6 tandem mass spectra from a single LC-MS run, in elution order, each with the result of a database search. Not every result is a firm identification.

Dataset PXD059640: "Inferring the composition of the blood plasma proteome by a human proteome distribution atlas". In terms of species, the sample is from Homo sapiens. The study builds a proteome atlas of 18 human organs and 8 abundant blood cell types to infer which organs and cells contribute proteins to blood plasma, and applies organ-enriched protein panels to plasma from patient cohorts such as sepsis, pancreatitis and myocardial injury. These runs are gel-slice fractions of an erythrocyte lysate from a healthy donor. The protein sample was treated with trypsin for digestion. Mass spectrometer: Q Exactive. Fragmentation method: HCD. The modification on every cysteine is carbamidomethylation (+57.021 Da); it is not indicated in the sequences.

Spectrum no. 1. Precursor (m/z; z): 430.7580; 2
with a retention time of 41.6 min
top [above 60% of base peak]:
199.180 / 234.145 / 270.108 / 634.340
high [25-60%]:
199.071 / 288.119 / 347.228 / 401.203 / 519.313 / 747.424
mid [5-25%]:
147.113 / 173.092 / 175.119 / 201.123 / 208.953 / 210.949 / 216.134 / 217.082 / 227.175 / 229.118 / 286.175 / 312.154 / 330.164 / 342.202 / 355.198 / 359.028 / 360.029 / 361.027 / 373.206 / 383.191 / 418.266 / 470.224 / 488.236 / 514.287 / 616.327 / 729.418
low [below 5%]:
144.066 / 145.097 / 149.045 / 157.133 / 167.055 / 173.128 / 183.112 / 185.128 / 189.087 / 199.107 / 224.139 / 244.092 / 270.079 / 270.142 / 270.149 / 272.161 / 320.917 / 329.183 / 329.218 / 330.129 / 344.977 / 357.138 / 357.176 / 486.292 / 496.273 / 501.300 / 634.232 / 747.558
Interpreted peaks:
* 145.097 = internal-TA-CO
* 147.113 = y1
* 157.133 = internal-AL-CO
* 173.092 = internal-TA
* 185.128 = internal-AL
* 189.087 = internal-DT-CO
* 199.071 = internal-DT-H2O
* 199.180 = a2
* 201.123 = y4-NH3++
* 216.134 = y2-H2O
* 217.082 = internal-DT
* 227.175 = b2
* 229.118 = internal-LD
* 234.145 = y2
* 270.108 = internal-DTA-H2O
* 272.161 = internal-ALS
* 286.175 = internal-TAL
* 288.119 = internal-DTA
* 312.154 = internal-LDT-H2O
* 329.218 = y3-H2O
* 330.164 = internal-LDT
* 342.202 = b3
* 347.228 = y3
* 373.206 = internal-TALS
* 401.203 = internal-LDTA
* 418.266 = y4
* 486.292 = a5
* 496.273 = b5-H2O
* 501.300 = y5-H2O
* 514.287 = b5
* 519.313 = y5
* 616.327 = y6-H2O
* 634.340 = y6
* 729.418 = y7-H2O
* 747.424 = y7
Rank 1: ILDTALSK
Posterior probability: 0.99
Calculated monoisotopic mass: 859.5015 Da; Bond coverage: 7 of 7

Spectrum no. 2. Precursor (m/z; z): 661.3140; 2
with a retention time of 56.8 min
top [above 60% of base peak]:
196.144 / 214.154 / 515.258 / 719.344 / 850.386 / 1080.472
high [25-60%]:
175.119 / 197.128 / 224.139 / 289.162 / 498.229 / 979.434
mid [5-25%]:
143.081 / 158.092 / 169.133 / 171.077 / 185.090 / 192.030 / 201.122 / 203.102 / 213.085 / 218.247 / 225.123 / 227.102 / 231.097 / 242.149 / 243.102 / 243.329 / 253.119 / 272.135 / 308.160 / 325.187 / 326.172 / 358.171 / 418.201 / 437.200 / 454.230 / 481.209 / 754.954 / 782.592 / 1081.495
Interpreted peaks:
* 158.092 = y1-NH3
* 175.119 = y1
* 203.102 = internal-TE-CO
* 213.085 = internal-TE-H2O
* 214.154 = a2
* 224.139 = b2-H2O
* 225.123 = b2-NH3
* 227.102 = internal-PE
* 231.097 = internal-TE
* 242.149 = b2
* 272.135 = y2-NH3
* 289.162 = y2
* 325.187 = b3-H2O
* 326.172 = b3-NH3
* 418.201 = y3
* 454.230 = b4-H2O
* 481.209 = y8-H2O++
* 498.229 = y4-NH3
* 515.258 = y4
* 719.344 = y6
* 850.386 = y7
* 979.434 = y8
* 1080.472 = y9
Rank 1: QLTEMGFPENR
Posterior probability: 0.99
Calculated monoisotopic mass: 1320.6132 Da; Bond coverage: 8 of 10

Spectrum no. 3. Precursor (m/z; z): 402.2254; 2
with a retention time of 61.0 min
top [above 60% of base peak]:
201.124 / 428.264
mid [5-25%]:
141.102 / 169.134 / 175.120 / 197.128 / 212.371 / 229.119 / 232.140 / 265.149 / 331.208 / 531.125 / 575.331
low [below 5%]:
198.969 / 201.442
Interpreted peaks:
* 169.134 = internal-PV-CO
* 175.120 = y1
* 197.128 = internal-PV
* 201.124 = a2
* 229.119 = b2
* 232.140 = y2
* 331.208 = y3
* 428.264 = y4
* 575.331 = y5
Rank 1: DLFPVGR
Posterior probability: 0.99
Calculated monoisotopic mass: 802.4337 Da; Bond coverage: 5 of 6

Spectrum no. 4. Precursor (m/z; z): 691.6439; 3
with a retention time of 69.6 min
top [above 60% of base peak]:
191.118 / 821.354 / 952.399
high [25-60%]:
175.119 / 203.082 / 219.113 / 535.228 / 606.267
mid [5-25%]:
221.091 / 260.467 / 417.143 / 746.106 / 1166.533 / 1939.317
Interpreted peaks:
* 175.119 = y1
* 191.118 = a2
* 219.113 = b2
* 535.228 = y4
* 606.267 = y5
* 821.354 = y7
* 952.399 = y8
* 1166.533 = y10
Rank 1: AFVDSGAQMTIMSQACAER
Posterior probability: 0.90
Calculated monoisotopic mass: 2071.9125 Da; Bond coverage: 7 of 18

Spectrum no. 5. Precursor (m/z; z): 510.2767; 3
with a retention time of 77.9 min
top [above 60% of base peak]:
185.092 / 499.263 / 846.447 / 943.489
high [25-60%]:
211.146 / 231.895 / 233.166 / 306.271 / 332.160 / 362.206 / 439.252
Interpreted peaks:
* 185.092 = a2
* 211.146 = internal-PI
* 332.160 = internal-FPS
* 362.206 = y3
* 439.252 = b4
* 499.263 = y4
* 846.447 = y7
* 943.489 = y8
Rank 1: DPILFPSFIHSQK
Posterior probability: 0.90
Calculated monoisotopic mass: 1527.8086 Da; Bond coverage: 5 of 12

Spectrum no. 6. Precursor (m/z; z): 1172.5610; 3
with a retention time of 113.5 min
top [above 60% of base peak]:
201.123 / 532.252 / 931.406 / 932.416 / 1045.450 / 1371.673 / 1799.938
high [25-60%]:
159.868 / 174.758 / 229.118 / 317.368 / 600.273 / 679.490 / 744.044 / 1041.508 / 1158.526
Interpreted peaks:
* 201.123 = b2
* 229.118 = internal-VE
* 532.252 = y4
* 931.406 = y8
* 932.416 = y8 iso1
* 1045.450 = y9
* 1158.526 = y10
Rank 1: TVVPADNSCLFTSVYYVVEGGVLNPACAPEMR
Posterior probability: 0.60